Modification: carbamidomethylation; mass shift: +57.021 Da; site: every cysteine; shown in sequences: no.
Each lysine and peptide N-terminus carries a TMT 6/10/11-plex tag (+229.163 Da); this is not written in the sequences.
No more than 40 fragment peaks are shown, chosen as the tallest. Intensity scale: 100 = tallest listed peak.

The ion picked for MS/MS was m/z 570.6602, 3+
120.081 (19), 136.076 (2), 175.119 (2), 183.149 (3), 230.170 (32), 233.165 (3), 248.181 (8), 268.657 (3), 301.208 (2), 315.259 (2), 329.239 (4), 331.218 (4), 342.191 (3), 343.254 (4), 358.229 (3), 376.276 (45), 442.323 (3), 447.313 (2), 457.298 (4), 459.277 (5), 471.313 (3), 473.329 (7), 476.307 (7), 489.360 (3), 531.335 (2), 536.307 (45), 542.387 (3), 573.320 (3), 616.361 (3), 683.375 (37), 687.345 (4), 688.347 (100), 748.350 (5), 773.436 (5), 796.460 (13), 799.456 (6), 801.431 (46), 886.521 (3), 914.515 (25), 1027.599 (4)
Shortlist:
#1 TQGGDILLFCK 0.99
Modifications: only the fixed ones; Elemental formula: C71[13C]8H130N16[15N]2O21S; Theoretical neutral mass: 1708.9588 Da; Error: -0.0 ppm; Intensity explained: 82%; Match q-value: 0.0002; Protein match: Phospholipid-transporting ATPase (Atp11c, D3ZFC5); Residues: 553-563; Species: Rattus norvegicus; Precursor neutral mass: 1708.959 Da; Order taken from the database: none
Interpreted peaks:
ion	m/z
F immonium	120.081
whole tag	230.170
y2^2	268.657
b1	331.218
y3^2	342.191
y1	376.276
b2	459.277
y2	536.307
b4	573.320
y3	683.375
b5	688.347
a6	773.436
y4	796.460
b6	801.431
a7	886.521
b7	914.515
b8	1027.599

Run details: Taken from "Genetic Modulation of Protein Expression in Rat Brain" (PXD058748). The biological source of the sample is Rattus norvegicus. The digestion used trypsin. Run on Orbitrap Fusion, fragmented with HCD.